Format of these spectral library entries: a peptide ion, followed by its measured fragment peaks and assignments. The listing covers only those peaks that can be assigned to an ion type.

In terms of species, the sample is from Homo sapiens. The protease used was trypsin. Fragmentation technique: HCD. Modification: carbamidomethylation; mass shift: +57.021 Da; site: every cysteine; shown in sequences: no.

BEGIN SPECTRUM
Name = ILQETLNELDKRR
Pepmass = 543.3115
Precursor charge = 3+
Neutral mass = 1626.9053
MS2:
(157.109 4) [y1-18],(175.120 55) [y1],(199.182 100) [a2],(227.176 25) [b2],(230.162 18) [y3^2],
(240.099 6) [int(QE-18)],(242.151 9) [int(LQ)],(244.094 7) [int(NE)],(258.109 7) [int(QE)],(285.205 4) [int(KR)],
(344.219 6) [y5^2],(357.178 4) [int(LNE)],(441.307 7) [y3-18],(442.291 9) [y3-17],(457.248 5) [y7-17^2],
(459.317 60) [y3],(465.762 15) [y7^2],(522.305 11) [y8^2],(563.825 7) [y9-18^2],(564.320 7) [y9-17^2],
(572.829 29) [y9^2],(628.343 16) [y10-18^2],(628.844 16) [y10-18^2 13C],(637.350 35) [y10^2],(669.418 5) [y5-18],
(687.435 5) [y5],(692.375 37) [y11-18^2],(692.869 83) [y11-17^2],(701.379 57) [y11^2],(748.916 6) [y12-18^2],
(749.414 8) [y12-17^2],(757.922 25) [y12^2],(913.494 6) [y7-17]
END SPECTRUM
Est. probability: 0.99